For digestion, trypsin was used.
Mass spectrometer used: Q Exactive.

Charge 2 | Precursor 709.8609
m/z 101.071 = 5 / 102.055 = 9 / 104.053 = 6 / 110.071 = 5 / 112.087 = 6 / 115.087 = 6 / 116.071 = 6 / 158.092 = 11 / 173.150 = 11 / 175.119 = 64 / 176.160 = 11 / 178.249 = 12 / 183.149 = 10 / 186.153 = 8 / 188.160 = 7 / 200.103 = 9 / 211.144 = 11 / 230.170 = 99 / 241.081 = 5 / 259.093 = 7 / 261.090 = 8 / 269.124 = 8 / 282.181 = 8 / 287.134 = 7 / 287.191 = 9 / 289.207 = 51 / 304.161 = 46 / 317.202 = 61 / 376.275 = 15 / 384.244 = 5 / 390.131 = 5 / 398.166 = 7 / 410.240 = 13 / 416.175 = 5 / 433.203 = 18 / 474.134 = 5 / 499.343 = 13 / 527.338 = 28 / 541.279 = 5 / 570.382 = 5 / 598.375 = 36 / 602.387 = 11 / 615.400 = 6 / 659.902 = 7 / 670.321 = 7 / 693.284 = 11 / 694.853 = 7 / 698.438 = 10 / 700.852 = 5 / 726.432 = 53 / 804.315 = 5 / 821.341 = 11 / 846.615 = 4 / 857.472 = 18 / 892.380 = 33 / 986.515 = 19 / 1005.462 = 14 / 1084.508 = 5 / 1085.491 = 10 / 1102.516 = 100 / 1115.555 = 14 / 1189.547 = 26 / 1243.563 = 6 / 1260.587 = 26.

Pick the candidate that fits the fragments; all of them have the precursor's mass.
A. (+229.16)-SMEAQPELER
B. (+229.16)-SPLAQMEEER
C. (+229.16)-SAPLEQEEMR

Candidate B.

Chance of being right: 99%
Matched peaks: imm. Q at 101.071; imm. E at 102.055; imm. M at 104.053; imm. R-17 at 112.087; y1-17 at 158.092; y1 at 175.119; internal PL-28 at 183.149; internal AQ at 200.103; internal PL at 211.144; tag ion at 230.170; internal EE-18 at 241.081; internal EE at 259.093; internal ME at 261.090; internal PLA at 282.181; y2-17 at 287.134; a1 at 289.207; y2 at 304.161; b1 at 317.202; internal MEE at 390.131; internal PLAQ at 410.240; y3-17 at 416.175; y3 at 433.203; a3 at 499.343; b3 at 527.338; internal PLAQM at 541.279; a4 at 570.382; b4 at 598.375; internal PLAQME at 670.321; y5 at 693.284; a5 at 698.438; p-18(2+) at 700.852; b5 at 726.432; y6-17 at 804.315; y6 at 821.341; b6 at 857.472; y7 at 892.380; b7 at 986.515; y8 at 1005.462; y9-18 at 1084.508; y9-17 at 1085.491; y9 at 1102.516; b8 at 1115.555